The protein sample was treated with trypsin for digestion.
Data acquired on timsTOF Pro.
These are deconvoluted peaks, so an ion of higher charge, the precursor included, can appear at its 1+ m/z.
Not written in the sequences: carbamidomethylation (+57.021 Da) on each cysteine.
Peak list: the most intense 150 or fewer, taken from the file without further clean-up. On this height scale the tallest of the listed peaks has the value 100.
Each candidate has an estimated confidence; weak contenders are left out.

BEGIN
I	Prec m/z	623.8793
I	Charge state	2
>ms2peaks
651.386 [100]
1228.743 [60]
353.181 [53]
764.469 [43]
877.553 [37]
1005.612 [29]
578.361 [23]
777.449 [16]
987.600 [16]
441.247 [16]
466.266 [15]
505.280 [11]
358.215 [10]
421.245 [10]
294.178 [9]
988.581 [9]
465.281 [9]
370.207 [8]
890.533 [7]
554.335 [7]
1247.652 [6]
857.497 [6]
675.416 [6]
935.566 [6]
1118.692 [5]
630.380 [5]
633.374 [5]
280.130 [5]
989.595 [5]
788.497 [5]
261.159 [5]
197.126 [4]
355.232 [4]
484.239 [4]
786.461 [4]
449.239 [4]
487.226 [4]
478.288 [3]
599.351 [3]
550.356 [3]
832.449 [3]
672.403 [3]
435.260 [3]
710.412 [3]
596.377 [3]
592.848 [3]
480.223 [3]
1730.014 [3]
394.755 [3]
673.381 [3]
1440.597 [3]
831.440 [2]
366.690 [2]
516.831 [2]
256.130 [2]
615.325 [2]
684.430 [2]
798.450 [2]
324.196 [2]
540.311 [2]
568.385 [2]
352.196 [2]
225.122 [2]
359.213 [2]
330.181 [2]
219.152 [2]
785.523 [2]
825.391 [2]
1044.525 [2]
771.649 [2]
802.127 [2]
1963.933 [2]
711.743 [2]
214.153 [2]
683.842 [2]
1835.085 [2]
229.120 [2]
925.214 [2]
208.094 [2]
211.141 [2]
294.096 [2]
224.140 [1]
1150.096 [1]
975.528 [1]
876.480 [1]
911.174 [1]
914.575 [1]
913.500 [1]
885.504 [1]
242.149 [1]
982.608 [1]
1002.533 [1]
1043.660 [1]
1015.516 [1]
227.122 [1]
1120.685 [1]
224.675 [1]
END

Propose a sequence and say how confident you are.
QLQLLPLFFK
P(correct): 99%

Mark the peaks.
651.386	y_5
353.181	b_3-NH3
764.469	y_6
877.553	y_7
1005.612	y_8
578.361	b_5-H2O
441.247	y_3
466.266	b_4-NH3
505.280	int. PLFF
358.215	int. PLF
294.178	y_2
988.581	y_8-NH3
465.281	b_4-H2O
370.207	b_3
554.335	y_4
675.416	b_6-H2O
935.566	b_8-H2O
1118.692	y_9
788.497	b_7-H2O
261.159	int. LF
355.232	int. LQL
596.377	b_5
352.196	b_3-H2O
225.122	b_2-NH3
214.153	a_2
224.140	b_2-H2O
242.149	b_2

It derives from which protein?
Proteasome activator complex subunit 4 (Psme4, Q5SSW2), residues 1596 to 1605.